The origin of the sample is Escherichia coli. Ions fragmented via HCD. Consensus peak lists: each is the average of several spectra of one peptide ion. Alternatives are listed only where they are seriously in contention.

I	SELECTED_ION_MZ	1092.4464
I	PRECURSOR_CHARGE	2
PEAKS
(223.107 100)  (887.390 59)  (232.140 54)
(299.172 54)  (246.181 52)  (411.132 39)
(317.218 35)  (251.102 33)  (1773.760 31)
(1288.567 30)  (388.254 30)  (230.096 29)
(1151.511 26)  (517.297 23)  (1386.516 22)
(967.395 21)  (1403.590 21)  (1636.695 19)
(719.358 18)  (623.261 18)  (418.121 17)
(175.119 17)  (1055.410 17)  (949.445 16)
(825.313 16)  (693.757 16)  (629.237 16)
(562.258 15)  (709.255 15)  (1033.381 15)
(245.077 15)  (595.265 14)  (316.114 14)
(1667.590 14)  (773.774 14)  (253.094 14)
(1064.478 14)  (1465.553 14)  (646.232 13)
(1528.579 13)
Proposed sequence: SYC(cam)PC(cam)LDHSDTESDEAAVK
Estimated probability: 99%
Other candidates: -
Modified residues: carbamidomethylation on C3 and carbamidomethylation on C5
Chemical formula: C88H134N24O37S2
Calculated mass: 2182.8783 Da
Backbone bonds with an ion: 12 of 18
Residues the ladder does not order: S1-Y2, P4-L6, T11-E12, S13-D14, V18-K19
Fragment ions:
mz,ion
223.107,a(2)
887.390,y(16) 2+
246.181,y(2)
411.132,b(3)
317.218,y(3)
251.102,b(2)
1773.760,y(16)
1288.567,y(12)
388.254,y(4)
1151.511,y(11)
517.297,y(5)
967.395,y(17) 2+
1403.590,y(13)
719.358,y(7)
623.261,internal-PC(cam)LDH
418.121,internal-C(cam)PC(cam)
949.445,y(9)
1033.381,b(8)
245.077,internal-DE
316.114,internal-DEA
1667.590,b(14)
253.094,internal-DH
1064.478,y(10)